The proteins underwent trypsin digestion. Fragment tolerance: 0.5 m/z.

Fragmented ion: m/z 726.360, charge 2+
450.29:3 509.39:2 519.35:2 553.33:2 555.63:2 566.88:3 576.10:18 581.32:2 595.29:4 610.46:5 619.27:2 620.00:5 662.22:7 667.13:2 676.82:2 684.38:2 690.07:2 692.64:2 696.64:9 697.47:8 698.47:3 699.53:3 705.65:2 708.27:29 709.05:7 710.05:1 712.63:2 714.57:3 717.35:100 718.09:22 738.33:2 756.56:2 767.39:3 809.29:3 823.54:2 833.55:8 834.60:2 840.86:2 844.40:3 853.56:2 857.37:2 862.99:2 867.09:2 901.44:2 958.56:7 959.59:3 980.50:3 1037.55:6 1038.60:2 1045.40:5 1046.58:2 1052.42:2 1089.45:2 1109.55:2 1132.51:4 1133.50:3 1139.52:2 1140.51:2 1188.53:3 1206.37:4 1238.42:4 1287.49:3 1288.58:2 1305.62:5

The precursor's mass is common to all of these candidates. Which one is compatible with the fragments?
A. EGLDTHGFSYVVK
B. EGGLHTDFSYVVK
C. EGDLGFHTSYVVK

Answer: C (EGDLGFHTSYVVK).

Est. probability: 99%
Assigned peaks: 595.29 = y5; 696.64 = y6; 833.55 = y7; 980.50 = y8; 1037.55 = y9; 576.10 = y10 2+; 1206.37 = b11; 1132.51 = y10-H2O; 1089.45 = b10-H2O; 1188.53 = b11-H2O; 1287.49 = b12-H2O; 717.35 = parent-H2O 2+; 834.60 = y7 13C; 1038.60 = y9 13C; 1133.50 = y10-H2O 13C; 1288.58 = b12-H2O 13C